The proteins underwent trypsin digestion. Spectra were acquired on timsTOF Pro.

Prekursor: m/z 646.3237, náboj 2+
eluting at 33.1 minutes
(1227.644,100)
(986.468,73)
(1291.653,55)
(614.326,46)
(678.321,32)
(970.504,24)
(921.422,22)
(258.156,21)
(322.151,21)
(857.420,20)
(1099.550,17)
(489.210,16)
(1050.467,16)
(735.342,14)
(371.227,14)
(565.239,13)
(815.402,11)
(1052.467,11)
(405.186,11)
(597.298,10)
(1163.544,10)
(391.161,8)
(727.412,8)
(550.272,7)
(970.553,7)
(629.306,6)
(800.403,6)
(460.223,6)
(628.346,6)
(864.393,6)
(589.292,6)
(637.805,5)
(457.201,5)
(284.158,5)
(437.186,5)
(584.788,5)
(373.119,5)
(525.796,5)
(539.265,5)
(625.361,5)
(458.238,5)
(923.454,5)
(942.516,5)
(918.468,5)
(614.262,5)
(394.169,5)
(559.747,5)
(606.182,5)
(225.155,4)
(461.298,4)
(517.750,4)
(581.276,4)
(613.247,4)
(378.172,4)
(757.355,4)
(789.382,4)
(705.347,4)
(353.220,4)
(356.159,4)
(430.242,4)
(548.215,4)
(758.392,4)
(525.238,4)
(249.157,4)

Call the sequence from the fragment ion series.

Precursor (2+) at m/z 646.3237: neutral mass 1290.633 Da.

The y series is read from the C-terminus and starts from water plus a proton (19.018):
y2 322.151: +303.133 = a gap consistent with M(+15.99) + R
y3 437.186: +115.035 = D
y4 565.239: +128.053 = Q
y5 678.321: +113.082 = L/I
y6 864.393: +186.072 = W
y7 921.422: +57.029 = G
y8 1050.467: +129.045 = E
y9 1163.544: +113.077 = L/I
Spacing between the final y ion and MH+: 128.10 = K

Start at 1.007 (a proton) and follow the b series from the N-terminus:
b? 371.227: +370.220 = a gap, left open
b? 614.326: +243.099 = a gap consistent with D + Q, or E + N, or G + W
b? 727.412: +113.086 = L/I
b? 970.504: +243.092 = a gap consistent with D + Q, or E + N, or G + W
Step from the last b ion to MH+ less water: 303.13 = a gap consistent with M(+15.99) + R

What the steps support is KLEGWLQD(303.133 Da); they leave the rest open. Any L could be I.

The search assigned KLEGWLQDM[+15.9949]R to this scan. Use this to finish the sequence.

Gap 303.133 -> M[+15.9949]R (303.137)
The peptide's calculated mass is 1290.639 Da.

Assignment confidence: almost certain
Peak labels: 986.468 is y8-CH4SO | 614.326 is b5 | 678.321 is y5 | 970.504 is b8 | 921.422 is y7 | 258.156 is y2-CH4SO | 322.151 is y2 | 857.420 is y7-CH4SO | 1099.550 is y9-CH4SO | 1050.467 is y8 | 371.227 is b3 | 565.239 is y4 | 597.298 is b5-NH3 | 1163.544 is y9 | 727.412 is b6 | 550.272 is b9-H2O 2+ | 800.403 is y6-CH4SO | 864.393 is y6 | 637.805 is parent-NH3 2+ | 437.186 is y3 | 353.220 is b3-H2O | 548.215 is y4-NH3